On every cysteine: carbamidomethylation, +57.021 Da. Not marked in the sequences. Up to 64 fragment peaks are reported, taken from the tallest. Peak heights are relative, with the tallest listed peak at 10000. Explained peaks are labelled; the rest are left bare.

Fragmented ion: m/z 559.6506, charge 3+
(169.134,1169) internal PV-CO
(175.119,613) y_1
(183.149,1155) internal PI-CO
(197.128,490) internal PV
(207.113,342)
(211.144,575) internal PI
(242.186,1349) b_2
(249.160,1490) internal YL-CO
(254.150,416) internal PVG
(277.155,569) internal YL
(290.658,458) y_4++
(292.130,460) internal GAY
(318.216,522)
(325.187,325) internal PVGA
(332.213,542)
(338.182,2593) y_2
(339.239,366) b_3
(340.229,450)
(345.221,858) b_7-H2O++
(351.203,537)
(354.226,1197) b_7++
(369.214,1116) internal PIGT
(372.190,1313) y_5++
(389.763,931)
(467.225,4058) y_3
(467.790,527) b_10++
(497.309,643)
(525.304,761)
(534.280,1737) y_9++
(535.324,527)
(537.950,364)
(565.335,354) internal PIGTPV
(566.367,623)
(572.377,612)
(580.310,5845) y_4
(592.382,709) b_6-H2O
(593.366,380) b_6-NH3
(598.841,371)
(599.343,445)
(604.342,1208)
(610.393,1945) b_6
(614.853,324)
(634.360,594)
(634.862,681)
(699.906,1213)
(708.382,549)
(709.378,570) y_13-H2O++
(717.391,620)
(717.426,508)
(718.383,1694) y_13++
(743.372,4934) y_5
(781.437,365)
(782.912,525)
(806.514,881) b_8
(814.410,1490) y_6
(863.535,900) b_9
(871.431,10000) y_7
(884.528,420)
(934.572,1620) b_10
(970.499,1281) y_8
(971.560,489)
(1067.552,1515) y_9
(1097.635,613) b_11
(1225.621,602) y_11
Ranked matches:
1. LKPIGTPVGAYLEYR (99%)
Mods: none; Precursor mass error: +0.1 ppm; Matched intensity: 79%; Order taken from the database: L1-K2, G5-T6

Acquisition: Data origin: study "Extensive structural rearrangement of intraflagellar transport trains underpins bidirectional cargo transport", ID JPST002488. Source species: Chlamydomonas reinhardtii. The study determines the structure of retrograde intraflagellar transport trains in Chlamydomonas cilia using cryo-electron tomography and in situ cross-linking mass spectrometry. Cilia from a temperature-sensitive dynein-2 mutant, shifted to the restrictive temperature to enrich retrograde trains, were cross-linked with DSSO during deciliation. Size-exclusion fractions of the digest were analysed by LC-MS in two independent preparations. The sample: strain: CC-4422 (dhc1b-3, mt+); genotype: dhc1b-3 temperature-sensitive dynein-2 heavy chain mutant; material: cilia; treatment: 34 °C for 10 hours, in situ DSSO cross-linking; medium: Tris-acetate-phosphate (TAP); extract: DSSO cross-linked peptides, size exclusion chromatography fraction; fraction: SEC C4. Digested with trypsin. Instrument | Orbitrap Eclipse.